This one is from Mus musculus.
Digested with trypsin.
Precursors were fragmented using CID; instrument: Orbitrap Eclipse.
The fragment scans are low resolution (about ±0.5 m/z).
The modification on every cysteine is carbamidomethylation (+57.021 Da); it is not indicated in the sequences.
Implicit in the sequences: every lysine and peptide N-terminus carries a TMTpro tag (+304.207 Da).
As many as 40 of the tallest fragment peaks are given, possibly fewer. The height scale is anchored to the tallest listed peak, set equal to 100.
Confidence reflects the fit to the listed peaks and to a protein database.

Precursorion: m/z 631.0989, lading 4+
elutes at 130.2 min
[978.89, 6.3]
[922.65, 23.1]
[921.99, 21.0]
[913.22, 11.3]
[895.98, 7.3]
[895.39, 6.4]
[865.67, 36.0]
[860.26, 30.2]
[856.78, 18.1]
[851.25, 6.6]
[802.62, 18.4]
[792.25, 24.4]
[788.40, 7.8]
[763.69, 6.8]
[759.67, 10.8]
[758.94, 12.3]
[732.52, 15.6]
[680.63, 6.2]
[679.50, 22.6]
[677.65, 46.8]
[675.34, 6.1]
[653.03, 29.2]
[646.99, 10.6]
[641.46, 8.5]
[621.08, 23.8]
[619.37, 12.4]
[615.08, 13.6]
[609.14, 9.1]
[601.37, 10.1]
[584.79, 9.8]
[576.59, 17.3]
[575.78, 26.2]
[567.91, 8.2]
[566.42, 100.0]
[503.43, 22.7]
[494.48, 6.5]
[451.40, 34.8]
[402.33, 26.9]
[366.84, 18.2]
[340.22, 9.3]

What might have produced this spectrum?
LGGSLADSYLDEGFLLDK (high)

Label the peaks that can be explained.
451.40 (y1), 566.42 (y2), 584.79 (b9 2+), 601.37 (b4-H2O), 619.37 (b4), 621.08 (y8 2+), 641.46 (b10 2+), 677.65 (y9 2+), 679.50 (y3), 680.63 (y3 isotope), 732.52 (b5), 758.94 (y10 2+), 763.69 (b12 2+), 792.25 (b13 2+), 802.62 (y11 2+), 860.26 (y12 2+), 865.67 (b14 2+), 895.39 (y13 2+), 913.22 (b15-H2O 2+), 921.99 (b15 2+)

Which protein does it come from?
T-complex protein 1 subunit beta (Cct2, P80314), residues 205 to 222.